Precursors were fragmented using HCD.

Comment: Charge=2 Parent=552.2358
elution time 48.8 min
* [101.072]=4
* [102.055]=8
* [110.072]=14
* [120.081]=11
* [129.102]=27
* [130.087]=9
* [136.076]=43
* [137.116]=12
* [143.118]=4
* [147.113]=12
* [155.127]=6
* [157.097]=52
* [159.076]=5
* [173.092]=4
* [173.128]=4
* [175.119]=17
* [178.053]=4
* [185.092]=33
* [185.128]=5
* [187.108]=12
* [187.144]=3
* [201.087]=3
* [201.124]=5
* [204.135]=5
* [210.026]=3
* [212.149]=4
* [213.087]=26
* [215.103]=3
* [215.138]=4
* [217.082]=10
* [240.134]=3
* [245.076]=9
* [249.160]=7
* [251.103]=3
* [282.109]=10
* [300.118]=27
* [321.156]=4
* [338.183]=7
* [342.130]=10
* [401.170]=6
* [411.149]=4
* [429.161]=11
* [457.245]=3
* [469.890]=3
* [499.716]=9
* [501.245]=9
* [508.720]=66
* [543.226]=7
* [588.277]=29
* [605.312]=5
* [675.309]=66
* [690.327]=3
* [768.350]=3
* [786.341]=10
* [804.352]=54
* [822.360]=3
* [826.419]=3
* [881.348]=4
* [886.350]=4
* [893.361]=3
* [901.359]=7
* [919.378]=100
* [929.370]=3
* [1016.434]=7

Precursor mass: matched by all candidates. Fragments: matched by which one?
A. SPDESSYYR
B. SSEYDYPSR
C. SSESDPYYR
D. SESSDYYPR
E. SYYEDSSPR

A, SPDESSYYR. Series b and y, matched ions: 12 for A, 4 for B, 6 for C, 5 for D and 5 for E.

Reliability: high, 99%
Fragment ions: y7 = 919.378, y5 = 675.309, y8^2+ = 508.720, y6 = 804.352, a2 = 157.097, Y immonium = 136.076, b2 = 185.092, y4 = 588.277, b3 = 300.118, PD internal = 213.087, y1 = 175.119, b4 = 429.161, b3-H2O = 282.109, PDE internal = 342.130, ES internal = 217.082, y6-H2O = 786.341, DE internal = 245.076, y8-H2O^2+ = 499.716, y3 = 501.245, E immonium = 102.055, precursor-H2O^2+ = 543.226, y8 = 1016.434, y2 = 338.183, a4 = 401.170, b4-H2O = 411.149, y2-NH3 = 321.156, SY internal = 251.103